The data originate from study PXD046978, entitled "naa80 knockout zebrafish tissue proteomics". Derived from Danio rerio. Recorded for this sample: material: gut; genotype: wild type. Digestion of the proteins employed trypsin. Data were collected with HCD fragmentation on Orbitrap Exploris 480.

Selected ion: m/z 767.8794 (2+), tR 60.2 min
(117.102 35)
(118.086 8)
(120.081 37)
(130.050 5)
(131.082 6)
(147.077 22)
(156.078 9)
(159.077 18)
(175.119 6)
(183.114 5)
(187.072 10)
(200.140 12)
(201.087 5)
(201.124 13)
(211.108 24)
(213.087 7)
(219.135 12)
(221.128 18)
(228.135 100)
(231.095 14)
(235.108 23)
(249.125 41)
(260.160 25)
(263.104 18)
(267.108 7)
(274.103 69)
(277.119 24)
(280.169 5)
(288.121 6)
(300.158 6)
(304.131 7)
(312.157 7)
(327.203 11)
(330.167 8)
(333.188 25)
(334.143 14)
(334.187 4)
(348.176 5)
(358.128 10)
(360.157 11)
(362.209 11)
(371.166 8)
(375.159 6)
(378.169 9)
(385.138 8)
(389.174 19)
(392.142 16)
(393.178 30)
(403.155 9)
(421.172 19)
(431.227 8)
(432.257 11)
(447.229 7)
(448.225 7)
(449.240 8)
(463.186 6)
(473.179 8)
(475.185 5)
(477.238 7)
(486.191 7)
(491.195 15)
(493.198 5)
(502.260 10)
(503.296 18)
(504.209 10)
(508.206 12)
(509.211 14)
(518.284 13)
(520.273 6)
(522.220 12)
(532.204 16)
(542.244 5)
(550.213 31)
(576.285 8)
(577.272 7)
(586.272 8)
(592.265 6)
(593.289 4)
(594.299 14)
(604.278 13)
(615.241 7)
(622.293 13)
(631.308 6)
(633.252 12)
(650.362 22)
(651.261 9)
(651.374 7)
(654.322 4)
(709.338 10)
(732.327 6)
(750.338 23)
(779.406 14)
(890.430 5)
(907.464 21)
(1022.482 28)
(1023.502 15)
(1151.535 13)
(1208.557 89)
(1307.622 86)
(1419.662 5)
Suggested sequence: VQVGEDQEFAVGTR
Match confidence: 99%
Modifications: none; Elemental formula: C65H103N19O24; Precursor mass error: +1.2 ppm; Matched intensity: 35%; Protein match: Filamin-B isoform X1 (flnba, A0AC58GU10); Residues: 956-969; Organism: Danio rerio; Residues whose order the peaks leave open: V1-Q2, G12-T13
Peak identities: 120.08 imm. F | 175.12 y1 | 200.14 a2 | 211.11 b2-NH3 | 228.14 b2 | 327.20 b3 | 333.19 y3 | 432.26 y4 | 503.30 y5 | 650.36 y6 | 654.32 y12++ | 709.34 y13-H2O++ | 779.41 y7 | 890.43 y8-NH3 | 907.46 y8 | 1022.48 y9 | 1151.54 y10 | 1208.56 y11 | 1307.62 y12